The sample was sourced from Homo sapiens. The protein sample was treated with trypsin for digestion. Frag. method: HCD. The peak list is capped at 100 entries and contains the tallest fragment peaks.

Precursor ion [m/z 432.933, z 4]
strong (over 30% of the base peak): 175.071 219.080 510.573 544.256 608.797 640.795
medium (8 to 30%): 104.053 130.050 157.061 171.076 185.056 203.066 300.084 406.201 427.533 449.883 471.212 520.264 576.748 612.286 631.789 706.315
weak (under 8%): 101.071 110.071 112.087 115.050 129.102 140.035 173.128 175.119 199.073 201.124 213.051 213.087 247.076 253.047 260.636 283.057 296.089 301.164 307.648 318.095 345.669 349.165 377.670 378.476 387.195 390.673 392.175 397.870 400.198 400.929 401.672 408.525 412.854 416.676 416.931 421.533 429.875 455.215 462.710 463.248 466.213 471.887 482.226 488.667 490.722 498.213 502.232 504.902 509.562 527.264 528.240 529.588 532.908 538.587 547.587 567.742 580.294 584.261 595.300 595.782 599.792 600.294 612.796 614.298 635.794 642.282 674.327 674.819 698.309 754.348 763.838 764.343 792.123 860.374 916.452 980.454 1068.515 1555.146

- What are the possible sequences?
  DSDMGSRPESM[+15.9949]GC[+57.0215]RK
P(correct): 0.99

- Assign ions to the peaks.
  463.248 y3
520.264 y4
260.636 y4++
754.348 y6
377.670 y6++
490.722 y8++
612.286 y10++
408.525 y10+++
640.795 y11++
427.533 y11+++
706.315 y12++
471.212 y12+++
763.838 y13++
509.562 y13+++
203.066 b2
318.095 b3
129.102 y1-H2O
345.669 y6-CH4SO++
608.797 y11-CH4SO++
631.789 y11-H2O++
185.056 b2-H2O
300.084 b3-H2O
175.071 a2
416.931 prec-CH4SO++++
219.080 internal DM-CO
247.076 internal DM
301.164 internal GSR
104.053 imm M
112.087 imm R-NH3
764.343 y13++ isotope

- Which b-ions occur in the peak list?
  b2 and b3.

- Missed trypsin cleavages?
  The enzyme failed to cut after R14, giving a count of 1.

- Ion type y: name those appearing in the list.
  y3, y4, y6, y8, y10, y11, y12 and y13.

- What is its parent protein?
  Thyroglobulin (TG, P01266), residues 1823 to 1837.